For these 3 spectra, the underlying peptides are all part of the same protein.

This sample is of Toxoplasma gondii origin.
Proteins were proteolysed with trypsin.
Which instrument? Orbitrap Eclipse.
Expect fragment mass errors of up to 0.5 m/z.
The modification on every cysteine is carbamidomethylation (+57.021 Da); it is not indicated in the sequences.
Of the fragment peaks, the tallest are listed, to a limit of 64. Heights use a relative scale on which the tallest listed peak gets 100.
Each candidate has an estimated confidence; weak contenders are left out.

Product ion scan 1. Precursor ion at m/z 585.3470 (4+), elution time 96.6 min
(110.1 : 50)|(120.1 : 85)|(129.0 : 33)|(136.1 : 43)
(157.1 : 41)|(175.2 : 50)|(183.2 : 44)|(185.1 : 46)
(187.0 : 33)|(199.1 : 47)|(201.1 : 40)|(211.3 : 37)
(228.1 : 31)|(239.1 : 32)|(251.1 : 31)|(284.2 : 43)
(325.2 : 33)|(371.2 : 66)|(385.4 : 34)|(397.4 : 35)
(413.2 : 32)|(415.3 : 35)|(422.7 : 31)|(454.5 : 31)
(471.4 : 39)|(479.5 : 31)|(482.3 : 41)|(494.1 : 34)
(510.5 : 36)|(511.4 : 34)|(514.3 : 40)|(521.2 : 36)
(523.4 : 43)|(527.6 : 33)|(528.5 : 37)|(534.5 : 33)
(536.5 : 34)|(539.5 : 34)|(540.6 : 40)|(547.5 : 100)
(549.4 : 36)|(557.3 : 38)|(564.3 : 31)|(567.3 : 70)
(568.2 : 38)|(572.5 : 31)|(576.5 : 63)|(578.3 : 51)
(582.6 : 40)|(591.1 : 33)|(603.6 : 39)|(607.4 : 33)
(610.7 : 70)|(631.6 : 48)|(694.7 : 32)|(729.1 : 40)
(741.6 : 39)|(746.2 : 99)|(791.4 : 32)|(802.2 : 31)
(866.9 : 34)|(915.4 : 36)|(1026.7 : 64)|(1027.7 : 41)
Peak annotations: {"y1 +R": 175.2, "y5": 547.5, "y7 +PP": 741.6, "y10 +PST": 1026.7, "y11^2 +H": 582.6, "y14^2 +TII": 746.2, "y16^2 +LQ": 866.9, "y17^2 +P": 915.4, "b2 +LA": 185.1, "b3 +V": 284.2, "b4 +L": 397.4, "b5 +L": 510.5, "b6 +P": 607.4, "a2 or y1-H2O": 157.1, "H immonium": 110.1, "F immonium": 120.1, "y10+i": 1027.7}
Matches:
1) LAVLLPLQTIIHPSTPPPAGFR [0.99]

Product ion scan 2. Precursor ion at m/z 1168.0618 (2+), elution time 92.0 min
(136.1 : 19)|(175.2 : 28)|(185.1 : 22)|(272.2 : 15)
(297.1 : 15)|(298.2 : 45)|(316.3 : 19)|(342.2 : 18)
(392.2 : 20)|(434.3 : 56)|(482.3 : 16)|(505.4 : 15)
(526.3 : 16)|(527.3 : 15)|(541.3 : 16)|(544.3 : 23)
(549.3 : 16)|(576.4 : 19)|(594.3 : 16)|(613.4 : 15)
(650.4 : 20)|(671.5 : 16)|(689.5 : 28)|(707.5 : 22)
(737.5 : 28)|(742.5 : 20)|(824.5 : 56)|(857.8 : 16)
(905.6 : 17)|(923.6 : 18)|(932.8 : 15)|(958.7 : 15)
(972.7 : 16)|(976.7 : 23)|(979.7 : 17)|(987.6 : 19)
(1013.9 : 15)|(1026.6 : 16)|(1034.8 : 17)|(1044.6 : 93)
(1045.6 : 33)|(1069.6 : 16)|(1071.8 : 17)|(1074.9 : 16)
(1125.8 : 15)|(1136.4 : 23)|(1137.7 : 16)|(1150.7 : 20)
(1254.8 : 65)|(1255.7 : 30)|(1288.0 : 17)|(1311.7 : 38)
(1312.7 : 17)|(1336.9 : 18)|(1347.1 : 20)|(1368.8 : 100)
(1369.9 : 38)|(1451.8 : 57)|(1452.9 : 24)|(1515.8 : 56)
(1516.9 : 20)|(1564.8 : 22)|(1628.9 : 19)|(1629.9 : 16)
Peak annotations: {"y4": 434.3, "y5 +D": 549.3, "y6 +T": 650.4, "y7 +S": 737.5, "y8 +S": 824.5, "y9 +Y": 987.6, "y10 +G": 1044.6, "y12 +PI": 1254.8, "y13 +G": 1311.7, "y14 +G": 1368.8, "y15 +M[+15.9949]": 1515.8, "y16 +I": 1628.9, "b3 +TTL": 316.3, "b5 +LD": 544.3, "b6 +Y": 707.5, "y10-H2O": 1026.6, "b2-H2O": 185.1, "b3-H2O": 298.2, "b5-H2O": 526.3, "b6-H2O": 689.5, "a11": 1150.7, "a2 or y1": 175.2, "Y immonium": 136.1, "y10+i": 1045.6, "y12+i": 1255.7, "y13+i": 1312.7, "y14+i": 1369.9, "y15+i": 1516.9, "y16+i": 1629.9}
Matches:
1) TTLLDYIM[+15.9949]GGPIGYSSTDTGTR [0.99]

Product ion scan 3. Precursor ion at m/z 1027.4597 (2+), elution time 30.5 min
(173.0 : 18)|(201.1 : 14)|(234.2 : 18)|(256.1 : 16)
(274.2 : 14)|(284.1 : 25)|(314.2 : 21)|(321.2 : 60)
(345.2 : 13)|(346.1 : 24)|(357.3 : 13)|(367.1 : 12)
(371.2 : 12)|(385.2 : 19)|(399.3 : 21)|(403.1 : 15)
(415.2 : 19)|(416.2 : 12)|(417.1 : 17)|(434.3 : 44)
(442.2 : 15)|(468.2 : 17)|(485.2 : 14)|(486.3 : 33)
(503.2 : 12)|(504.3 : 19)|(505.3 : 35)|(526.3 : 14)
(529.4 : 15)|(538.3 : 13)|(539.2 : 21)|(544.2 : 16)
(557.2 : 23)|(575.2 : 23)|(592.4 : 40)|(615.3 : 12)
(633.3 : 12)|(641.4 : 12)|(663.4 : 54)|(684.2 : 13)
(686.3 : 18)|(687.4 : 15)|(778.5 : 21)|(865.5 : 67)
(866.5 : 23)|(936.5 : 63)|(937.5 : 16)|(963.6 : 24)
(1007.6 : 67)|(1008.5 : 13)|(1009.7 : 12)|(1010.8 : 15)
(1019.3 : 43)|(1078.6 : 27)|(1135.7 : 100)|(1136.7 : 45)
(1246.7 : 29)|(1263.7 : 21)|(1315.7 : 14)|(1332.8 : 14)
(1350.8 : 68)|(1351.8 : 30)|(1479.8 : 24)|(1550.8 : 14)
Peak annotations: {"y2 +SK": 234.2, "y3 +S": 321.2, "y4 +L": 434.3, "y5 +A": 505.3, "y6 +S": 592.4, "y7 +A": 663.4, "y8 +D": 778.5, "y9 +S": 865.5, "y10 +A": 936.5, "y11 +A": 1007.6, "y12 +A": 1078.6, "y13 +G": 1135.7, "y14 +Q": 1263.7, "y15 +S": 1350.8, "y16 +E": 1479.8, "y17 +A": 1550.8, "b2 +AT": 173.0, "b4 +ED": 417.1, "b5 +S": 504.3, "b6 +A": 575.2, "y14-NH3": 1246.7, "b3-H2O": 284.1, "b4-H2O": 399.3, "b5-H2O": 486.3, "b6-H2O": 557.2, "b7-H2O": 686.3, "a3": 274.2, "y9+i": 866.5, "y10+i": 937.5, "y11+i": 1008.5, "y13+i": 1136.7, "y15+i": 1351.8}
Matches:
1) ATEDSAESQGAAASDASALSSK [0.99]

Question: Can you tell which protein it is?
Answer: Arginyl-tRNA synthetase (TGME49_270690, S8GIW4).

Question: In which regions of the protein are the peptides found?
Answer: TTLLDYIMGGPIGYSSTDTGTR (130-151), ATEDSAESQGAAASDASALSSK (569-590), LAVLLPLQTIIHPSTPPPAGFR (618-639).

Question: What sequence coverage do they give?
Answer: The sequence coverage is 66 of 1174 residues, equal to 6%.